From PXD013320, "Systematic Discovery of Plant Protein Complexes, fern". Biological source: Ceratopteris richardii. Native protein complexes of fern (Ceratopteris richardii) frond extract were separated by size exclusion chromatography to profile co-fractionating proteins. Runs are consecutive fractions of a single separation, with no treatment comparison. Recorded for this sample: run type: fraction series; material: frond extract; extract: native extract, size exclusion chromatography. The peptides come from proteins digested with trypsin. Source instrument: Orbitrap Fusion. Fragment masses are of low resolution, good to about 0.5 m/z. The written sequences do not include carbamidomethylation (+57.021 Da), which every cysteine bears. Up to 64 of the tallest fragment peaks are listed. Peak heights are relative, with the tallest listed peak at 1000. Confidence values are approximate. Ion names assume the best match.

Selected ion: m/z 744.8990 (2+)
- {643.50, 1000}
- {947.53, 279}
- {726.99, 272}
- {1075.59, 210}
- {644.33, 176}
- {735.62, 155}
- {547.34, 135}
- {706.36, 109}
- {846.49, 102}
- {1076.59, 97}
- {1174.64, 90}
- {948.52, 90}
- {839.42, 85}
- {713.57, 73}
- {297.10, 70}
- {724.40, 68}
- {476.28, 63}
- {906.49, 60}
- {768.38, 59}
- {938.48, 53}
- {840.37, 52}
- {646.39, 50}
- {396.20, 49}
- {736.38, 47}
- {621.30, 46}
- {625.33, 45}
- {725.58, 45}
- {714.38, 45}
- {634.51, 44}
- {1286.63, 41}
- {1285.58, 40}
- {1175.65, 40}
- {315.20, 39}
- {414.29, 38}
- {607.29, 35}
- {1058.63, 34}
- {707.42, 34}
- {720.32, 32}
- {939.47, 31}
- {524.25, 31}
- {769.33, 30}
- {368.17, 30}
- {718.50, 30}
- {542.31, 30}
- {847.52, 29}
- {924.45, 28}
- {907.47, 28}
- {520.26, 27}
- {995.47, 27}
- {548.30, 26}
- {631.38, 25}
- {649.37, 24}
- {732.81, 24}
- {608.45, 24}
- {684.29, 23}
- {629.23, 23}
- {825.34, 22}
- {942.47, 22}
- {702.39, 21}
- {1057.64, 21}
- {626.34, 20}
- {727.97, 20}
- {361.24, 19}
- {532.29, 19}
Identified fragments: 643.50 (b_6+); 947.53 (y_9+); 1075.59 (y_10+); 644.33 (b_6+ 13C); 735.62 (precursor-H2O++); 547.34 (y_5+); 846.49 (y_8+); 1076.59 (y_10+ 13C); 1174.64 (y_11+); 948.52 (y_9+ 13C); 297.10 (b_3-H2O+); 724.40 (b_7-H2O+); 476.28 (y_4+); 646.39 (y_6+); 396.20 (b_4-H2O+); 625.33 (b_6-H2O+); 1175.65 (y_11+ 13C); 315.20 (b_3+); 414.29 (b_4+); 1058.63 (y_10-NH3+); 524.25 (b_5-H2O+); 542.31 (b_5+); 847.52 (y_8+ 13C); 924.45 (b_9-H2O+); 995.47 (b_10-H2O+); 548.30 (y_5+ 13C); 825.34 (b_8-H2O+); 942.47 (b_9+); 1057.64 (y_10-H2O+); 361.24 (y_3+)
Putative peptide: EGQVQTVTVADLTK - very strong
PTMs: none
Mass error: +0.2 ppm
Intensity explained: 66%
Source protein: Glutaredoxin-dependent peroxiredoxin (KP509_10G056600, A0A8T2U292)
Position in protein: 89-102
Residues the ladder does not order: E1-Q3, V7-T8, L12-K14